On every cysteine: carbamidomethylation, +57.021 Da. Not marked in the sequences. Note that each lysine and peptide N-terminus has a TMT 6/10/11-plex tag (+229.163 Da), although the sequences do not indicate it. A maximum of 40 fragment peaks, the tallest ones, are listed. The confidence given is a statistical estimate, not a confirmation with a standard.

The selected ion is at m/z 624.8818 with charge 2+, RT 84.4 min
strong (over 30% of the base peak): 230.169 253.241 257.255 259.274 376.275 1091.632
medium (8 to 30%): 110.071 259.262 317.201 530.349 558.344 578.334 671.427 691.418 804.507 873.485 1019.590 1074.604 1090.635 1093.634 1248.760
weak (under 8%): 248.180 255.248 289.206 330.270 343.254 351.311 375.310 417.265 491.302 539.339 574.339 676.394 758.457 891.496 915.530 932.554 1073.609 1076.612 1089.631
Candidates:
- SQILSDK | 99%
Modifications: only the fixed ones
Molecular formula: C49[13C]8H99N11[15N]2O17
Explained intensity: 36%
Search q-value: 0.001
Organism: Mytilus galloprovincialis
Neutral mass: 1247.749 Da
Peak assignments: [(376.275, "y1"), (491.302, "y2"), (578.334, "y3"), (691.418, "y4"), (804.507, "y5"), (932.554, "y6"), (317.201, "b1"), (558.344, "b3"), (671.427, "b4"), (758.457, "b5"), (873.485, "b6"), (915.530, "y6-17"), (289.206, "a1"), (417.265, "a2"), (530.349, "a3"), (1248.760, "prec"), (230.169, "tag ion")]

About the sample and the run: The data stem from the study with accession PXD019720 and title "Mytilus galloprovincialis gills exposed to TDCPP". Sample from Mytilus galloprovincialis. Sample conditions: run type: fraction series; material: gills; mixed conditions: control, solvent control (acetone) and TDCPP 10 µg/L at 7 and 28 days; extract: high pH reversed-phase peptide fraction; fraction: fraction 5. Digestion enzyme: trypsin. Note that the instrument was LTQ Orbitrap Elite.